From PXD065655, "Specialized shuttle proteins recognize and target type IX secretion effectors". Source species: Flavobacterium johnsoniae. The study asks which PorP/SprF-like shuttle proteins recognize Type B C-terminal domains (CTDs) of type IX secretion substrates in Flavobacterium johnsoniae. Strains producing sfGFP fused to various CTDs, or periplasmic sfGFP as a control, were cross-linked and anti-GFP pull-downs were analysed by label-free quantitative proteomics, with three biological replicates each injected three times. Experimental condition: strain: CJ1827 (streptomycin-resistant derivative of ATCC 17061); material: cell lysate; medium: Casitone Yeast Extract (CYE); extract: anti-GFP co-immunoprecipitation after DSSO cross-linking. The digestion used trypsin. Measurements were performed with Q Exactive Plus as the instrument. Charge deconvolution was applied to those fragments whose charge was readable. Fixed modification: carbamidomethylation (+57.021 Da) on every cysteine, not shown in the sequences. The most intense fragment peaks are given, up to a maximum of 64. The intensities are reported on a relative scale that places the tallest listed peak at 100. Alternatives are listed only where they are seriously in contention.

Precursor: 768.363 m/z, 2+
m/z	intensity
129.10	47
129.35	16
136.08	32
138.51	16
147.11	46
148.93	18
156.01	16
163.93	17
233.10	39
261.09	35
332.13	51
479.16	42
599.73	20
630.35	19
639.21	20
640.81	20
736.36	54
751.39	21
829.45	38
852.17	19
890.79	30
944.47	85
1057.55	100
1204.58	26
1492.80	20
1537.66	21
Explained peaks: y(1) = 147.11, y(5) = 630.35, y(7) = 829.45, y(8) = 944.47, y(9) = 1057.55, y(10) = 1204.58, b(2) = 261.09, b(3) = 332.13, b(4) = 479.16, y(1)-H2O = 129.10, a(2) = 233.10, precursor-CH4SO(2+) = 736.36
Call: M(diox)PAM(ox)LDAQNQLQK
Confidence in the match: fairly confident, 90%
Elemental formula: C62H106N18O23S2; Calculated mass: 1534.7120 Da; Matched intensity: 67%; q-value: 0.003; Order not shown by the fragments: M1-P2, A7-Q8, N9-Q12